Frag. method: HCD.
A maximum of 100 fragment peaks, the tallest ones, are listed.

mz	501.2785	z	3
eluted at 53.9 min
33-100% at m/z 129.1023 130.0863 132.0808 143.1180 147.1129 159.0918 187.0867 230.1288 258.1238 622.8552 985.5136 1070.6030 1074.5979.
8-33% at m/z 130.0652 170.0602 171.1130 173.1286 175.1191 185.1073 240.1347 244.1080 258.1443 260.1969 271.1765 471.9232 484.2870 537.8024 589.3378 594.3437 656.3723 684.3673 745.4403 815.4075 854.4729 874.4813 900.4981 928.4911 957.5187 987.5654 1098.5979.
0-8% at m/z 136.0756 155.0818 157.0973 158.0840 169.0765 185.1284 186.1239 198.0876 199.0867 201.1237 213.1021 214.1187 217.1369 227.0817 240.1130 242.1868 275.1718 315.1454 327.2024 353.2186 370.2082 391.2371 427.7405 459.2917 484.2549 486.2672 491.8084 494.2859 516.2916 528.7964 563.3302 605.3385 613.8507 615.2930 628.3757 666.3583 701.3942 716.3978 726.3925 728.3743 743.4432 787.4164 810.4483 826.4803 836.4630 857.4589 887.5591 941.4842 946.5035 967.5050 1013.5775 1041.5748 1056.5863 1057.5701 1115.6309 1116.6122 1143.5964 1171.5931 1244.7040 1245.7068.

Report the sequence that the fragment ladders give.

Converting the precursor at m/z 501.2785 (3+) to neutral mass gives 1500.814 Da.

We read the y series from the C-terminus, starting from water plus a proton (19.018):
y1 147.1129: +128.0951 = K
y2 260.1969: +113.0840 = L/I
y3 391.2371: +131.0402 = M
y5 589.3378: +198.1007 = a gap that may be P + T (this step gives no order)
y6 745.4403: +156.1025 = R
y7 874.4813: +129.0410 = E
y8 987.5654: +113.0841 = L/I
y9 1074.5979: +87.0325 = S
y11 1244.7040: +170.1061 = a gap that may be A + V, or G + L/I (this step gives no order)
From the last y ion to the whole peptide (MH+): 257.12 = a gap that may be A + W, or E + Q (this step gives no order)

Stepping through the b ions from the N-terminus, beginning from a proton (1.007):
b2 258.1238: +257.1165 = a gap that may be A + W, or E + Q (this step gives no order)
b3 315.1454: +57.0216 = G

From b 315.1454, y 1074.5979 and the neutral mass: 113.08 = L/I

From these steps alone: [257.1165]GLSLER[198.1007]MLK. L is written for L/I.

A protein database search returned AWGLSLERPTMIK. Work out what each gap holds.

AW weighs 257.116, for the gap of 257.1165.
PT weighs 198.100, for the gap of 198.1007.
Peptide mass: 1500.812 Da (calculated).

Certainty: confident
Peak assignments: 230.1288 [a2] | 147.1129 [y1] | 622.8552 [y11^2] | 1074.5979 [y9] | 130.0863 [y1-17] | 159.0918 [imm(W)] | 129.1023 [y1-18] | 258.1238 [b2] | 260.1969 [y2] | 537.8024 [y9^2] | 874.4813 [y7] | 987.5654 [y8] | 258.1443 [int(GLS)] | 594.3437 [y10^2] | 745.4403 [y6] | 240.1347 [int(GLS-18)] | 589.3378 [y5] | 315.1454 [b3] | 494.2859 [y8^2] | 613.8507 [y11-18^2] | 391.2371 [y3] | 1057.5701 [y9-17] | 1056.5863 [y9-18] | 1245.7068 [y11 iso1] | 857.4589 [y7-17] | 486.2672 [int(SLER)] | 484.2549 [int(ERPT)] | 242.1868 [y2-18] | 1244.7040 [y11] | 528.7964 [y9-18^2] | 240.1130 [b2-18]